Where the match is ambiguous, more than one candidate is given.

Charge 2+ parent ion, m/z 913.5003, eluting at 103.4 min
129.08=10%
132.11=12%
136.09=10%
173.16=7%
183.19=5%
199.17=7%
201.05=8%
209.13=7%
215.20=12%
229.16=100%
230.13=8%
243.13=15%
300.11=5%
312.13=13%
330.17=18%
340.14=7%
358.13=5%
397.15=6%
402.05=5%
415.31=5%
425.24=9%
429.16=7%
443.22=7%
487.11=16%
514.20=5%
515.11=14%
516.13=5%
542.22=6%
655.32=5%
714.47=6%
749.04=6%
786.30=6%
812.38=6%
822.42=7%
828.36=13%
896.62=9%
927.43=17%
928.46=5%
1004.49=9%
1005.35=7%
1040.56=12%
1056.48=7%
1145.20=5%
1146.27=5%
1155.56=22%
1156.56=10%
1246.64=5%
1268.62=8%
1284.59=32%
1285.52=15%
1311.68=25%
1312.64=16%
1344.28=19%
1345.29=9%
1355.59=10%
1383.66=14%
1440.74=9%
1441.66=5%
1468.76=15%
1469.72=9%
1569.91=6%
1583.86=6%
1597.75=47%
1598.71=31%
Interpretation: LESLVEDLVNRSIEPL
P(correct): 99%
PTMs: none; Theoretical neutral mass: 1824.9833 Da; Mass error: +1.5 ppm; Explained intensity: 66%; Bonds covered: 14 of 15; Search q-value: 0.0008
Peak labels: 132.11 = y1 | 229.16 = y2 | 358.13 = y3 | 714.47 = y6 | 828.36 = y7 | 927.43 = y8 | 1040.56 = y9 | 1155.56 = y10 | 1284.59 = y11 | 1383.66 = y12 | 749.04 = y13²⁺ | 1583.86 = y14 | 243.13 = b2 | 330.17 = b3 | 443.22 = b4 | 542.22 = b5 | 786.30 = b7 | 1268.62 = b11 | 1355.59 = b12 | 1468.76 = b13 | 1597.75 = b14 | 340.14 = y3-H2O | 312.13 = b3-H2O | 425.24 = b4-H2O | 215.20 = a2 | 415.31 = a4 | 514.20 = a5 | 1440.74 = a13 | 928.46 = y8 iso1 | 1156.56 = y10 iso1 | 1285.52 = y11 iso1 | 1469.72 = b13 iso1 | 1598.71 = b14 iso1

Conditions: The peptides come from proteins digested with trypsin. How were the spectra acquired? On Orbitrap Fusion, using HCD. Fragment masses are of low resolution, good to about 0.5 m/z.